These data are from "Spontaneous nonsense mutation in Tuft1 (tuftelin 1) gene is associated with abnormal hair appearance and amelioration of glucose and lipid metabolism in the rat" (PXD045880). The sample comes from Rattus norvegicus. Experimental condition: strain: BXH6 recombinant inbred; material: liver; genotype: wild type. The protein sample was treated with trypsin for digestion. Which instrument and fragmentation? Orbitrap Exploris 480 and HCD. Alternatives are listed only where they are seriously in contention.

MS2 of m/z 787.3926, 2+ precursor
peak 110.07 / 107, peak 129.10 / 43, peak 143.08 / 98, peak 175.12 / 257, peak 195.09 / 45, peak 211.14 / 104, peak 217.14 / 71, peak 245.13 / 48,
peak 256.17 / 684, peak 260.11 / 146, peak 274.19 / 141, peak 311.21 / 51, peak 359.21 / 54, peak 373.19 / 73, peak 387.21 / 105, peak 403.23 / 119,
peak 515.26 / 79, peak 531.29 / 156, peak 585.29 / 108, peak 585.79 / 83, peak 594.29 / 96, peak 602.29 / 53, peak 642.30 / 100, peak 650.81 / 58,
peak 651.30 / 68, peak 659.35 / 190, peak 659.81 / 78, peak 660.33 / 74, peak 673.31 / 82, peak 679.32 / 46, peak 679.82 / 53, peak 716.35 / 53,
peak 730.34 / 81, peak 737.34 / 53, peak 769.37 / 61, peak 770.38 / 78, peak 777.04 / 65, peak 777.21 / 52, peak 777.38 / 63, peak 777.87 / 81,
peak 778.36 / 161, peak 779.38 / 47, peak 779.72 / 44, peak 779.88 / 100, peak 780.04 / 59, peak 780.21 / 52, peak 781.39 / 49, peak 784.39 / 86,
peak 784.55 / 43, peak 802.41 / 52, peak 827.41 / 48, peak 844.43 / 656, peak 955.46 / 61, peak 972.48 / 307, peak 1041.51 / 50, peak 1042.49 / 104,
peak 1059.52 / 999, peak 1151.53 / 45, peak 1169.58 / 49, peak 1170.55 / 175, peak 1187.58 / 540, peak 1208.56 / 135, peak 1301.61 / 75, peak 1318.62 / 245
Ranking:
  AALMQSQGQQQEVR - near certain
Calculated mass: 1572.7678 Da; Bond coverage: 11 of 13; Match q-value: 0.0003; Protein match: Nuclear mitotic apparatus protein 1 (Numa1, F1LW91); Taxon: Rattus norvegicus; Measured neutral mass: 1572.771 Da
Explained peaks: 143.08 b2, 175.12 y1, 217.14 internal LM-CO, 245.13 internal LM, 256.17 b3, 260.11 internal MQ, 274.19 y2, 359.21 a4, 373.19 internal LMQ, 387.21 b4, 403.23 y3, 515.26 b5, 531.29 y4, 585.29 y10-H2O 2+, 594.29 y10 2+, 602.29 b6, 650.81 y11-H2O 2+, 651.30 y11-NH3 2+, 659.35 y5, 659.81 y11 2+, 716.35 y12 2+, 769.37 b8-H2O, 770.38 y6-NH3, 827.41 y7-NH3, 844.43 y7, 955.46 y8-NH3, 972.48 y8, 1041.51 y9-H2O, 1042.49 y9-NH3, 1059.52 y9, 1169.58 y10-H2O, 1170.55 y10-NH3, 1187.58 y10, 1318.62 y11